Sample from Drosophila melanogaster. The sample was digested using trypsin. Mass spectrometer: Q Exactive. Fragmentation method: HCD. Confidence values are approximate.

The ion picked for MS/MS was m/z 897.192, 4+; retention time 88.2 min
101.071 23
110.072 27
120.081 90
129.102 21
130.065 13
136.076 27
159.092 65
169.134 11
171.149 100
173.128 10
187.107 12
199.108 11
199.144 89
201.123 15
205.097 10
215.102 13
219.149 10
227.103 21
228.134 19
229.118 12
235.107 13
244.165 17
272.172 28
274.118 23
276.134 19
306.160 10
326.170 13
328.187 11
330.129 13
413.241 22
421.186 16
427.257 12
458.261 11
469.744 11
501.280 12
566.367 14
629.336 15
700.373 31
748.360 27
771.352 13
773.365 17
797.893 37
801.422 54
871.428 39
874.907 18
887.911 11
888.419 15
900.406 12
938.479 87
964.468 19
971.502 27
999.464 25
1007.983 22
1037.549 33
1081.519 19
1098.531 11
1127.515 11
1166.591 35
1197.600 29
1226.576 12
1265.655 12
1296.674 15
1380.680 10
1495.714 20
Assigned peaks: y(2) +PR 272.172; y(4) +TQ 501.280; y(5) +Q 629.336; y(6) +A 700.373; y(7) +T 801.422; y(8) +H 938.479; y(8)++ 469.744; y(9) +V 1037.549; y(10) +E 1166.591; y(11) +V 1265.655; y(12) +D 1380.680; y(13) +D 1495.714; y(13)++ 748.360; y(14)++ +V 797.893; y(15)++ +F 871.428; y(16)++ +W 964.468; y(17)++ +S 1007.983; y(18)++ +F 1081.519; b(2) +VV 199.144; b(4) +VD 413.241; b(9) 971.502; b(11) +PE 1197.600; b(12) +V 1296.674; y(17)-NH3++ 999.464; a(2) 171.149; internal IS-CO 173.128; internal VD-CO 187.107; internal PE-CO 199.108; internal IS 201.123; internal VD 215.102; internal PE 227.103; internal VQ 228.134; internal DI 229.118; internal FS 235.107; internal SW 274.118; internal QF 276.134; internal PEV 326.170; internal VDI 328.187; internal VDD 330.129; internal FSW 421.186; internal VVDI 427.257; imm. Q 101.071; imm. H 110.072; imm. F 120.081; imm. W 159.092
Top candidate: VVVDISKDDPEVQFSWFVDDVEVHTAQTQPR
Match confidence: 99%
Mods: none | Elemental formula: C160H241N41O53 | Theoretical neutral mass: 3584.7423 Da | Intensity explained: 83% | Bond coverage: 21 of 30 | Neutral mass: 3584.739 Da